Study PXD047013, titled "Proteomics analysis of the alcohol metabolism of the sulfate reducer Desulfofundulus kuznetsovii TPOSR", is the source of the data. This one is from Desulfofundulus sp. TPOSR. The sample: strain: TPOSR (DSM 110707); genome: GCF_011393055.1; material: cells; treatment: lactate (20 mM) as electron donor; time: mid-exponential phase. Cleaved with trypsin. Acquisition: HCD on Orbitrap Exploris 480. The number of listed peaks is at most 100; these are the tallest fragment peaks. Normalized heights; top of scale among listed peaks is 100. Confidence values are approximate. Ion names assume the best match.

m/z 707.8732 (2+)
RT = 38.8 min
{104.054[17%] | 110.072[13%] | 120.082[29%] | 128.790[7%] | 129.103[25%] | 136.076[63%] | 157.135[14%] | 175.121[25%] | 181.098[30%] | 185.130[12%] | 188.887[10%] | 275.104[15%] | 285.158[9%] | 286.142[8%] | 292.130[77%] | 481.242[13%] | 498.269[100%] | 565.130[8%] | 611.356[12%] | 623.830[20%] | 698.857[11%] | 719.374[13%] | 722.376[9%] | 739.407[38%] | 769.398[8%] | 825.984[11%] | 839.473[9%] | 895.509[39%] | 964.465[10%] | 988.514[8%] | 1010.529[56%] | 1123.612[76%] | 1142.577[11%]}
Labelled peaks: 175.12 [y1 +R], 498.27 [y4 +PPE], 611.36 [y5 +I], 739.41 [y6 +Q], 895.51 [y8 +GV], 1010.53 [y9 +D], 1123.61 [y10 +I], 292.13 [b2 +YQ], 481.24 [y4-NH3], 722.38 [y6-NH3], 275.10 [b2-NH3], 698.86 [precursor-H2O(2+)], 285.16 [internal GVQ], 286.14 [internal IDG], 136.08 [immonium Y]
Peptide: YQIDGVQIPPER
Posterior probability: 99%
Next best: none found
Mods: none | Calculated monoisotopic mass: 1413.7252 Da | Mass error: +4.7 ppm | Matched intensity: 68% | Protein: tetrahydrofolate synthase (SAMN02745219_01502, A0A1M6FKJ0) | Order taken from the database: Y1-Q2, G5-V6, P9-E11